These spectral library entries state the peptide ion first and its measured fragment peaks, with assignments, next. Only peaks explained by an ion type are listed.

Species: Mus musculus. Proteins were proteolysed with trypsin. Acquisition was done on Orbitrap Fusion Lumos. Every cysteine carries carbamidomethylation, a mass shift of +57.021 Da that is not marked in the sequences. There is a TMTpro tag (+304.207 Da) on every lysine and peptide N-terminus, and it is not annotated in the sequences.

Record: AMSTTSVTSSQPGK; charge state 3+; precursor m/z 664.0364
(101.071 20.3%) [imm. Q]
(303.202 23.0%) [y3^2]
(305.216 30.1%) [tag ion]
(376.253 15.7%) [b1]
(451.326 68.3%) [y1]
(507.294 17.9%) [b2]
(508.345 43.1%) [y2]
(576.321 15.2%) [b3-H2O]
(594.330 19.4%) [b3]
(605.399 100.0%) [y3]
(677.366 12.6%) [b4-H2O]
(695.372 22.9%) [b4]
(716.428 14.3%) [y4-NH3]
(796.429 17.9%) [b5]
(865.457 21.5%) [b6-H2O]
(883.454 18.0%) [b6]
Confidence: firm, 99%

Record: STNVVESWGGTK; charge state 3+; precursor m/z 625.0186
(102.056 26.0%) [imm. E]
(159.092 80.4%) [imm. W]
(216.098 12.3%) [int. TN]
(229.119 10.6%) [int. VE]
(305.216 23.9%) [tag ion]
(451.321 57.5%) [y1]
(552.373 12.9%) [y2]
(607.339 100.0%) [b3]
(609.395 22.0%) [y3]
(648.399 15.7%) [y4-H2O]
(666.414 59.4%) [y4]
(706.409 76.5%) [b4]
(805.478 27.6%) [b5]
(934.512 18.4%) [b6]
Confidence: firm, 99%

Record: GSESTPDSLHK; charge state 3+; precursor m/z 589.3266
(102.055 5.1%) [imm. E]
(110.072 83.2%) [imm. H]
(185.093 5.3%) [int. PD-CO]
(213.088 27.2%) [int. PD]
(282.109 19.9%) [int. PDS-H2O]
(294.694 67.4%) [y2^2]
(300.120 22.0%) [int. PDS]
(305.216 21.7%) [tag ion]
(351.236 3.8%) [y3^2]
(362.237 8.7%) [b1]
(394.753 7.9%) [y4^2]
(449.271 12.3%) [b2]
(451.322 100.0%) [y1]
(500.794 9.5%) [y6^2]
(578.314 38.0%) [b3]
(637.350 6.8%) [a4]
(647.334 24.9%) [b4-H2O]
(665.344 42.0%) [b4]
(701.467 8.2%) [y3]
(738.400 23.0%) [a5]
(748.385 25.3%) [b5-H2O]
(766.394 75.3%) [b5]
(788.506 9.8%) [y4]
(903.528 4.8%) [y5]
(978.475 23.5%) [b7]
(1000.578 20.7%) [y6]
(1037.513 6.6%) [a8]
(1047.490 10.9%) [b8-H2O]
(1065.502 19.1%) [b8]
(1150.592 5.7%) [a9]
(1160.569 4.5%) [b9-H2O]
(1178.586 8.5%) [b9]
Confidence: firm, 99%